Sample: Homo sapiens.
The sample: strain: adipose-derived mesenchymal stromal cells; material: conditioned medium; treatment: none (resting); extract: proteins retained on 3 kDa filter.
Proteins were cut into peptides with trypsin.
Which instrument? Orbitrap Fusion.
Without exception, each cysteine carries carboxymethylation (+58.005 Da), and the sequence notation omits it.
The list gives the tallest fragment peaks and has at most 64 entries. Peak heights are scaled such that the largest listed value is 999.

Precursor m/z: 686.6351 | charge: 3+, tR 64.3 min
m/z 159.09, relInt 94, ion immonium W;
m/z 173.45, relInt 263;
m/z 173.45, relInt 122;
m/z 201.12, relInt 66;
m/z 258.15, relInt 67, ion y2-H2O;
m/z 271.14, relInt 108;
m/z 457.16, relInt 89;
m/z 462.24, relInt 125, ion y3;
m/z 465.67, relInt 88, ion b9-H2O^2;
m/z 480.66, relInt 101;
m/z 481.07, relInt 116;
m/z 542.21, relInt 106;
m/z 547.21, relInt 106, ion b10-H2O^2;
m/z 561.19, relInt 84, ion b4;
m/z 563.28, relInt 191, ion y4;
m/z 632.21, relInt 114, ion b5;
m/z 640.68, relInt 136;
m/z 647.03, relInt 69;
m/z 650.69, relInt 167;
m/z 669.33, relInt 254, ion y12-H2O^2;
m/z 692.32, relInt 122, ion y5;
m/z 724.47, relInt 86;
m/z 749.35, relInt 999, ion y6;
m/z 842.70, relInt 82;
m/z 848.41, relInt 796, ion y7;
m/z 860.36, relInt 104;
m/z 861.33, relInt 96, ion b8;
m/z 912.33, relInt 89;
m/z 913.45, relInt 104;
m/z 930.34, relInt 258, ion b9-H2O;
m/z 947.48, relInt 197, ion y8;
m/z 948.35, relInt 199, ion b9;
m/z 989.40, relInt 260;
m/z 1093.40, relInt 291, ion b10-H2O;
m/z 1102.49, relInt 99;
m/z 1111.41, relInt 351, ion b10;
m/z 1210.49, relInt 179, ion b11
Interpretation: CFDHAAGTSYVVGETWEK
Match probability: 99%
Formula: C91H128N22O31S; Error: -0.1 ppm; Intensity explained: 68%; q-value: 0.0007; Protein's organism: Homo sapiens; Residues the ladder does not order: C1-H4, A6-T8, W16-K18